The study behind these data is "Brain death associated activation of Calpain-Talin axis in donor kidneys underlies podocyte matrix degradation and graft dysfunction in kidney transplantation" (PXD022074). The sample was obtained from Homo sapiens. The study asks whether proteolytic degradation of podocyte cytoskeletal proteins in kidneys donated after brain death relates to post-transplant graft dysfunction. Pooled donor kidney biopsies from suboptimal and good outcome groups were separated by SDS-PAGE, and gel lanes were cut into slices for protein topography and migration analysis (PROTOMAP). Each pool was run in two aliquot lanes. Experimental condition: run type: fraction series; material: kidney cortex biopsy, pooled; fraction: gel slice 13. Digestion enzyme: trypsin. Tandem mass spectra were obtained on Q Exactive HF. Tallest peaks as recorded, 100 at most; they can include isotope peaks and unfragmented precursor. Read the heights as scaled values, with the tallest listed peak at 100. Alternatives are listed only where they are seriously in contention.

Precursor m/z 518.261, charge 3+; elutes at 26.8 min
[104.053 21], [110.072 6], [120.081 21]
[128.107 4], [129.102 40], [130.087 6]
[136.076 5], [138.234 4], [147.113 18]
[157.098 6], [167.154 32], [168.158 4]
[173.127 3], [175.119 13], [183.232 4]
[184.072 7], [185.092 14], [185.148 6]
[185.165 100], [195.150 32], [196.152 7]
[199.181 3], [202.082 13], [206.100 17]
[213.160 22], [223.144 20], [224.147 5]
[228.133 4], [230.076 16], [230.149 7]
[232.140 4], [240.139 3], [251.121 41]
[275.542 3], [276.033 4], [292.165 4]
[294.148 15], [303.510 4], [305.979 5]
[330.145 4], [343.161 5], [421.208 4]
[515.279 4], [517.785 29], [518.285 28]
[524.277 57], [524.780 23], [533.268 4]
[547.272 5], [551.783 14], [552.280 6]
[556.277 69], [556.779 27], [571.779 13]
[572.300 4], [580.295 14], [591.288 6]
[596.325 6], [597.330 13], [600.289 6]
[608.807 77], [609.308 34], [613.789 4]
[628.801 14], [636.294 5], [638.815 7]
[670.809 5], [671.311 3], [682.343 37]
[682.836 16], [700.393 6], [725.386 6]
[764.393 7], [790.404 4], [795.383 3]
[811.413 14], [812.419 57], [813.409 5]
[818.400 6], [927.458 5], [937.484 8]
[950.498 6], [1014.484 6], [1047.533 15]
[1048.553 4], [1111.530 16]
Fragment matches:
147.113	y1 +K
294.148	y2 +M(ox)
636.294	y5 +ENV
764.393	y6 +K
927.458	y7 +Y
1014.484	y8 +S
1111.530	y9 +P
556.277	y9++
613.789	y10++ +D
670.809	y11++ +N
213.160	b2 +VI
129.102	y1-H2O
130.087	y1-NH3
230.149	y2-CH4SO
572.300	y5-CH4SO
700.393	y6-CH4SO
950.498	y8-CH4SO
524.277	y9-CH4SO++
547.272	y9-H2O++
195.150	b2-H2O
571.779	b10-H2O++
185.165	a2
343.161	int IND
421.208	int YKE
104.053	imm M
136.076	imm Y
196.152	b2-H2O 13C
524.780	y9-CH4SO++ 13C
556.779	y9++ 13C
671.311	y11++ 13C
Putative IDs:
#1 VINDPSYKENVM(ox)K (very strong)
Formula: C67H109N17O23S
Monoisotopic mass: 1551.7603 Da
Matched intensity: 43%
Backbone bonds with an ion: 9 of 12
Order not fixed by the main ion series: V1-I2, E9-V11